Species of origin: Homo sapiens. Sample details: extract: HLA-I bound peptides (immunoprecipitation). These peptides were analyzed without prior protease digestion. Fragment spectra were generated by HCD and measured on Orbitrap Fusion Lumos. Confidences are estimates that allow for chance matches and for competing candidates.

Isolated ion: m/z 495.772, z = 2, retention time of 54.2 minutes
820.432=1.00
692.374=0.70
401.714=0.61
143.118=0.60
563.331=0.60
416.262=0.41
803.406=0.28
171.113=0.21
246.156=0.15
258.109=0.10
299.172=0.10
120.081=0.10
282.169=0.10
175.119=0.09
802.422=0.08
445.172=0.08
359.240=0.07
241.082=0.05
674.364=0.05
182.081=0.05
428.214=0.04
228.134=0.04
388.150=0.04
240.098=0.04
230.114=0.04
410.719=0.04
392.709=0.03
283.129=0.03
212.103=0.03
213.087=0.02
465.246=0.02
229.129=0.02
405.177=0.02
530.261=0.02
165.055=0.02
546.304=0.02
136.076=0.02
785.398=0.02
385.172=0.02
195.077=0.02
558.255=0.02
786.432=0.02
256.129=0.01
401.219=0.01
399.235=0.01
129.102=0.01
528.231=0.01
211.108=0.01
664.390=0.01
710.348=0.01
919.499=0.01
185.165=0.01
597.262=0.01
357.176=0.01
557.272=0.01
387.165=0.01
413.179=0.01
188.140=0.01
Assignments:
- 120.08: immonium F
- 143.12: a2
- 171.11: b2
- 175.12: y1
- 228.13: int(VQ)
- 229.13: y2-NH3
- 230.11: int(QE-CO)
- 240.10: int(QE-H2O)
- 246.16: y2
- 258.11: int(QE)
- 282.17: y5++
- 299.17: b3
- 357.18: int(VQE)
- 359.24: y3
- 387.17: int(QEF-H2O)
- 399.24: y4-NH3
- 401.71: y7-H2O++
- 405.18: int(QEF)
- 410.72: y7++
- 416.26: y4
- 428.21: b4
- 546.30: y5-NH3
- 557.27: b5-H2O
- 558.26: b5-NH3
- 563.33: y5
- 674.36: y6-H2O
- 692.37: y6
- 802.42: y7-H2O
- 803.41: y7-NH3
- 820.43: y7
- 919.50: y8
Best match: AVQEFGLAR (0.99)
Modifications: none; Theoretical neutral mass: 989.5294 Da; Matched intensity: 90%; Backbone bonds with an ion: 8 of 8; Protein: PRELI domain-containing protein 1, mitochondrial (PRELID1, Q9Y255); Neutral mass: 989.529 Da